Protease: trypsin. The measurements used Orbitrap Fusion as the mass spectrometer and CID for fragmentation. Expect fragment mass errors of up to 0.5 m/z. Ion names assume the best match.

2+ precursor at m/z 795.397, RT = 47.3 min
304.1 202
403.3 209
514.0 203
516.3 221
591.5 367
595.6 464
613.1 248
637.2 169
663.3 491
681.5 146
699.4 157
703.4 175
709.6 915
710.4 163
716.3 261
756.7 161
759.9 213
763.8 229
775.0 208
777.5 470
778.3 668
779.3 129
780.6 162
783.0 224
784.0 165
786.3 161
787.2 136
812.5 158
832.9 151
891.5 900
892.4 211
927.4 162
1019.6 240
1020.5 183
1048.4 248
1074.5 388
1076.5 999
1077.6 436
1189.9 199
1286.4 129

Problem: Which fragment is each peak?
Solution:
1076.5 → y_9
709.6 → y_12 2+
891.5 → y_7
778.3 → y_6
663.3 → y_5
595.6 → y_10 2+
1077.6 → y_9 iso1
1019.6 → y_8
892.4 → y_7 iso1
514.0 → b_5
304.1 → y_2
1020.5 → y_8 iso1
927.4 → b_9
786.3 → prec-H2O 2+
812.5 → b_8
699.4 → b_7
779.3 → y_6 iso1

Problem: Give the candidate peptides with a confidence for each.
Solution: GDLDLGKLDTEEER
Reliability: 99%

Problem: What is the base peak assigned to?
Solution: You are looking at y_9 at m/z 1076.5, which corresponds to the last 9 residues (GKLDTEEER), charge 1+.